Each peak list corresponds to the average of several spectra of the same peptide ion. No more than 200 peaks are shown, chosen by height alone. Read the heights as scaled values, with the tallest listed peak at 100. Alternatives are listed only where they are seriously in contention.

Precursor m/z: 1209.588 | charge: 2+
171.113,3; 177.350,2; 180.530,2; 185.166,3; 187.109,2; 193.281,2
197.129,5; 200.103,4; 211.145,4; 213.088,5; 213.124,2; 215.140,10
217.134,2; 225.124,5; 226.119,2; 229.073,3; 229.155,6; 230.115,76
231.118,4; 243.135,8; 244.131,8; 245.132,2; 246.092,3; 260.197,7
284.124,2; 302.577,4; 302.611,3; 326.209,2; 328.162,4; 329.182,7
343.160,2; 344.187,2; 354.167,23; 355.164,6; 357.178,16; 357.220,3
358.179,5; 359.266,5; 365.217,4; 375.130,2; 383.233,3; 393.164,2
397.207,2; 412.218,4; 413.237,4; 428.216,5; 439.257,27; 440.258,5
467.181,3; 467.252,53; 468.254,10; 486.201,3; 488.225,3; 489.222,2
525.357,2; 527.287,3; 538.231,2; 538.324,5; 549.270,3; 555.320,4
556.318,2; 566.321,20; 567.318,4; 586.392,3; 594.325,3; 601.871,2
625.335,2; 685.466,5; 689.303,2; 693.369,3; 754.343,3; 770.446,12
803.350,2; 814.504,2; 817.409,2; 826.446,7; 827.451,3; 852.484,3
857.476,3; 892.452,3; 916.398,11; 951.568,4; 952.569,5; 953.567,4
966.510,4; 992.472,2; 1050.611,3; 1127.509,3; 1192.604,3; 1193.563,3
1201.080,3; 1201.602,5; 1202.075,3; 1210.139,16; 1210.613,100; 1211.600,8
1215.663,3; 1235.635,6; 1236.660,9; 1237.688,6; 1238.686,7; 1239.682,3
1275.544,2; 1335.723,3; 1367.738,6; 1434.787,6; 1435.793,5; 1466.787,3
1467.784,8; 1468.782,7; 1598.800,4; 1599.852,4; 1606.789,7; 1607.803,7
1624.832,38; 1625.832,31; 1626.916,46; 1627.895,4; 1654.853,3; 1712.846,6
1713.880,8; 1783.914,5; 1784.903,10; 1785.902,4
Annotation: 215.140 is a2 | 225.124 is b2-H2O | 243.135 is b2 | 260.197 is y2 | 329.182 is a3 | 357.178 is b3 | 358.179 is b3 iso1 | 359.266 is y3 | 488.225 is b4 | 586.392 is y5 | 685.466 is y6 | 689.303 is b6-NH3 | 803.350 is b7-H2O | 814.504 is y7 | 892.452 is y16++ | 951.568 is y8 | 1201.080 is parent-NH3++ | 1466.787 is y13 | 1712.846 is y15 | 1783.914 is y16
Assignment: LENMFAN[Deamidated]MTEGEVHEVNIVLK
Match confidence: 99%
Mods: deamidation on N7
Calculated monoisotopic mass: 2417.1607 Da
Intensity explained: 11%
Bonds covered: 12 of 20
From protein: Translation initiation factor IF-2 (infB, P0A705)

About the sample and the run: Taxonomy: Escherichia coli. How were the ions fragmented? By HCD.